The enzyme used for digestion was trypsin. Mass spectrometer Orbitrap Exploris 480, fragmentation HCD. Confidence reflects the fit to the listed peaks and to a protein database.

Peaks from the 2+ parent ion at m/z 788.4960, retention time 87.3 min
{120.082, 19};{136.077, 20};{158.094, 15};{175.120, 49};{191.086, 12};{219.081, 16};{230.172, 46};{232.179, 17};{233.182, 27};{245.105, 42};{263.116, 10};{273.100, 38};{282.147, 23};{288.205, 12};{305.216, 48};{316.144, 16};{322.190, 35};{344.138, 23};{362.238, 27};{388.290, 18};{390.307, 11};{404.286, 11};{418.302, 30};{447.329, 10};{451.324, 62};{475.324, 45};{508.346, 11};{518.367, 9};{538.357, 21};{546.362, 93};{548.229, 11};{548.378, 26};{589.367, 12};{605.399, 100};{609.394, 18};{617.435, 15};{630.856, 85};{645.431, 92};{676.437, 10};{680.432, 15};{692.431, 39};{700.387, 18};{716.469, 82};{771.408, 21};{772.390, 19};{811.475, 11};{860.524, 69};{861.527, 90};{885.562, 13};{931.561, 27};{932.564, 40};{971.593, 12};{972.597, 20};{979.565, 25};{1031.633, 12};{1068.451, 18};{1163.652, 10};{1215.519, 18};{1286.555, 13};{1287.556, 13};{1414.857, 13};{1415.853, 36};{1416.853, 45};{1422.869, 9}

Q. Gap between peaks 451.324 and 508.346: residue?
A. Taking the difference yields 57.022, in agreement with glycine (G), residue mass 57.021.

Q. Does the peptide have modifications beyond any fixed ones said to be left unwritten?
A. Yes, the peptide has a TMTpro tag on the N-terminus and a TMTpro tag on K11.

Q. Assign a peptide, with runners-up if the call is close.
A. [+304.2071]-GLAVAPASPGK[+304.2071]
Confidence in the match: 99%

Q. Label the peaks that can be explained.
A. 605.399 [y3] | 546.362 [b3] | 645.431 [b4] | 716.469 [b5] | 860.524 [y6] | 451.324 [y1] | 305.216 [intact tag] | 475.324 [b2] | 692.431 [y4] | 362.238 [b1] | 931.561 [y7] | 617.435 [a4] | 971.593 [b8] | 508.346 [y2] | 447.329 [a2] | 518.367 [a3]

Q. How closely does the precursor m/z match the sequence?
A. The computed m/z is 788.4893; the error is therefore +8.4 ppm.

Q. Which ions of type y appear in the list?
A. y1, y2, y3, y4, y6 and y7.

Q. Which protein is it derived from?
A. NHS-like protein 3 (Nhsl3, A2A7S8), residues 536 to 546.

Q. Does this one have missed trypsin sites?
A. No site was missed.